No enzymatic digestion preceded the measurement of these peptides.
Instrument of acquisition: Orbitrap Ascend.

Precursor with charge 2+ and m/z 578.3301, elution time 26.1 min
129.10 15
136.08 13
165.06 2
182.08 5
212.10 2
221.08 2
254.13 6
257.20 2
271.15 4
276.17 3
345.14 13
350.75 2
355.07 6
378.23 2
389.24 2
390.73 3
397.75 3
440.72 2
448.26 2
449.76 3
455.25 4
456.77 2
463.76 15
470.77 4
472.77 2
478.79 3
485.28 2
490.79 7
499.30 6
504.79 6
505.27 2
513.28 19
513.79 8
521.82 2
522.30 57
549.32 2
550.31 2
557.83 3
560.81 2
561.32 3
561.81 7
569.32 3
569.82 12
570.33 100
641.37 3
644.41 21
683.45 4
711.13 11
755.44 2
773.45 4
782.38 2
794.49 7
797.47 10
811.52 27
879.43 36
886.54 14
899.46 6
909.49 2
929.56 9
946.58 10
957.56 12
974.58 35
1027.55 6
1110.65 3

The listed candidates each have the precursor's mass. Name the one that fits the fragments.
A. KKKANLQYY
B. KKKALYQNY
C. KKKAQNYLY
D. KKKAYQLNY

A, sequence KKKANLQYY. The counts of b and y ions that match are 8 for A, 5 for B, 5 for C and 5 for D.

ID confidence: near certain, 99%
Peak identities:
136.08 → Imm-Y
182.08 → y1+
257.20 → b2+
345.14 → y2+
397.75 → b7-NH3++
478.79 → b8-H2O++
569.32 → precursor-H2O++
569.82 → precursor-NH3++
683.45 → b6+
794.49 → b7-NH3+
811.52 → b7+
899.46 → y7+
946.58 → a8+
957.56 → b8-NH3+
974.58 → b8+
1027.55 → y8+
Apparently also in the isolation window: NRIEKREVL/2 at m/z 578.84, with b2+ 271.15, b4+ 513.28, b5+ 641.37, y5+ 644.41, y6+ 773.45, b6+ 797.47, y7+ 886.54